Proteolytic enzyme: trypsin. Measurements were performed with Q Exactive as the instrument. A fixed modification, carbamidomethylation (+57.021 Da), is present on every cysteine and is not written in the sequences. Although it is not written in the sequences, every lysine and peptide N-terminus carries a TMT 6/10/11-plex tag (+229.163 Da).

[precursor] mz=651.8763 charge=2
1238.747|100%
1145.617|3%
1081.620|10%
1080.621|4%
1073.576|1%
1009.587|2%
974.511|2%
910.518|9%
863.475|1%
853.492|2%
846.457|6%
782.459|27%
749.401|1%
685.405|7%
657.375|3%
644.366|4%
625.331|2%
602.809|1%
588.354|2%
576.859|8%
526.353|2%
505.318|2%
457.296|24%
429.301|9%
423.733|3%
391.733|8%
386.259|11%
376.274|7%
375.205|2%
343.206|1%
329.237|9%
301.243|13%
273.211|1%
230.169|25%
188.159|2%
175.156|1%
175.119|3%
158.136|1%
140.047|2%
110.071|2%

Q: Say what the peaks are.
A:
376.274: y1
505.318: y2
749.401: y4
375.205: y4++
846.457: y5
423.733: y5++
974.511: y7
329.237: b1
386.259: b2
457.296: b3
588.354: y3-CH4SO
685.405: y4-CH4SO
343.206: y4-CH4SO++
782.459: y5-CH4SO
391.733: y5-CH4SO++
853.492: y6-CH4SO
910.518: y7-CH4SO
863.475: b7-CH4SO
301.243: a1
429.301: a3
230.169: whole tag

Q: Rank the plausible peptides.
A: VGAPPM(+15.99)EK 99%

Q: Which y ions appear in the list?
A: y1, y2, y4, y5 and y7.

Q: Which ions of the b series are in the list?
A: b1, b2 and b3.

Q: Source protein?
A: Trifunctional enzyme subunit beta, mitochondrial (NEMVEDRAFT_v1g120584, A7SJI9), residues 372 to 379; it is shared, with other genes numbering 1.